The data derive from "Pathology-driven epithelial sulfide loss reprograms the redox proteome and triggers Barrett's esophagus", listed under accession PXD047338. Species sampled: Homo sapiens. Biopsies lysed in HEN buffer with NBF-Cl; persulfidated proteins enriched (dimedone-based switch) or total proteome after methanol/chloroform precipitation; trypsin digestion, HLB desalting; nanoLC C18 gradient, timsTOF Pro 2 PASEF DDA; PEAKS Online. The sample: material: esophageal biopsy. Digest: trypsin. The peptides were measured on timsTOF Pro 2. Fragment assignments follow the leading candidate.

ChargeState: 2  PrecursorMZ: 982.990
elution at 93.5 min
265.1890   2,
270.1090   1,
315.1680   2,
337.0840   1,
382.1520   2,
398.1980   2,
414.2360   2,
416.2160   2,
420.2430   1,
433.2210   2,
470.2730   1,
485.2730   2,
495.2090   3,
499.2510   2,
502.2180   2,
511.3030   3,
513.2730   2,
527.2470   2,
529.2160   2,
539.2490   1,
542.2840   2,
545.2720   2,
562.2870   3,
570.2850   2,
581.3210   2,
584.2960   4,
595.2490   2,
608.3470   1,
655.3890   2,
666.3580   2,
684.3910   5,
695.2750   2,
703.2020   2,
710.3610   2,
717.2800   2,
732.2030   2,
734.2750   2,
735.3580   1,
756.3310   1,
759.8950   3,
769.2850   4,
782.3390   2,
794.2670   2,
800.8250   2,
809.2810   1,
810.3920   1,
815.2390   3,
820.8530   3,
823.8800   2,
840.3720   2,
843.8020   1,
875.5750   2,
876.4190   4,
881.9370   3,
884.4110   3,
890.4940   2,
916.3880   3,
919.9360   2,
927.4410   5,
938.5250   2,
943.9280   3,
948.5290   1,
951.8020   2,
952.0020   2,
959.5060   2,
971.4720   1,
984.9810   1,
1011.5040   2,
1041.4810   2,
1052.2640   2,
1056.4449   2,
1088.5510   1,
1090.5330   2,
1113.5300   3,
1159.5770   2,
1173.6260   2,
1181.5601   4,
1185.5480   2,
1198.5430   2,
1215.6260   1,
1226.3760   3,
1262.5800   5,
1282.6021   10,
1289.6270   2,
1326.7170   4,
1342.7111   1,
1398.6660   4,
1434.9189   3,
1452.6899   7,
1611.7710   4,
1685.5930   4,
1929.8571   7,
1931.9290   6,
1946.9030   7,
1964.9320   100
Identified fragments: -
Matches: unassigned